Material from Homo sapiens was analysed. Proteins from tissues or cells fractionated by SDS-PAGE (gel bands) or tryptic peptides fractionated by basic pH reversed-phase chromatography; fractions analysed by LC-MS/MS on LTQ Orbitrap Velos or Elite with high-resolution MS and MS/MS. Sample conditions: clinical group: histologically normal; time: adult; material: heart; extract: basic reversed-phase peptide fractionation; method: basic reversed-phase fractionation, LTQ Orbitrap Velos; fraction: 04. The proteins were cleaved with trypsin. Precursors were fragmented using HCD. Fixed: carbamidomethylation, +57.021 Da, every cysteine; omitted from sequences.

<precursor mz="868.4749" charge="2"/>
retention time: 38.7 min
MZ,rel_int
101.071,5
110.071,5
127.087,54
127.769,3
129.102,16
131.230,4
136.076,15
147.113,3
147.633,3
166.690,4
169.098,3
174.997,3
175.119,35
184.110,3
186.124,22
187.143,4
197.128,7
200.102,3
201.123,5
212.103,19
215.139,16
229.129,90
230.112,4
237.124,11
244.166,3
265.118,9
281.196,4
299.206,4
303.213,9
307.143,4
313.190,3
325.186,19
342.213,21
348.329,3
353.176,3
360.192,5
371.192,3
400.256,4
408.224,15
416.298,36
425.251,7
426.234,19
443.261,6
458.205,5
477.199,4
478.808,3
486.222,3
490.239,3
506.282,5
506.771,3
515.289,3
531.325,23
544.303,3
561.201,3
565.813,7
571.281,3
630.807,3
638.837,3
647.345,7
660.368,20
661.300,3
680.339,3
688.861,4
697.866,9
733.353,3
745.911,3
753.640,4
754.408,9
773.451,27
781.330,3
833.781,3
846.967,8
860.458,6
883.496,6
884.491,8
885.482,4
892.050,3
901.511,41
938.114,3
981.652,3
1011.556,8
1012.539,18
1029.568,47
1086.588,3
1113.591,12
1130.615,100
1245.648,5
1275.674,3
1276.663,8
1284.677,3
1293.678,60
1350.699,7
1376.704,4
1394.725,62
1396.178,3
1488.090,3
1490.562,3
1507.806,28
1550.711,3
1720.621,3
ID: [Carbamyl]-GKLTYTQQLEDLKR
Estimated confidence: 95%
Other candidates: nothing close
Calculated monoisotopic mass: 1734.9264 Da
Error: +5.1 ppm
Intensity explained: 75%
Backbone bonds with an ion: 12 of 13
Protein: Myosin-7 (MYH7, P12883)
Order not shown by the fragments: G1-K2
Peak assignments:
y9: 1130.615
b2: 229.129
y11: 1394.725
y10: 1293.678
y8: 1029.568
y7: 901.511
y3: 416.298
y1: 175.119
y12: 1507.806
y6: 773.451
y4: 531.325
b3: 342.213
y5: 660.368
b2-NH3: 212.103
b3-NH3: 325.186
b4-NH3: 426.234
y8-NH3: 1012.539
internal-LT: 215.139
immonium Y: 136.076
y9-NH3: 1113.591
internal-TY-CO: 237.124
y12²⁺: 754.408
y11²⁺: 697.866
y2: 303.213
internal-TY: 265.118
y8-H2O: 1011.556
y10-NH3: 1276.663
y7-NH3: 884.491
y10²⁺: 647.345
b4-H2O: 425.251
y9²⁺: 565.813
internal-LT-H2O: 197.128
y7-H2O: 883.496
b4: 443.261
immonium Q: 101.071
y8-H2O²⁺: 506.282
y11-H2O: 1376.704
internal-LT-CO: 187.143
y11-H2O²⁺: 688.861
internal-TQ: 230.112
y10-H2O: 1275.674
y8²⁺: 515.289
internal-QLED: 486.222
internal-QLE: 371.192
y8-NH3²⁺: 506.771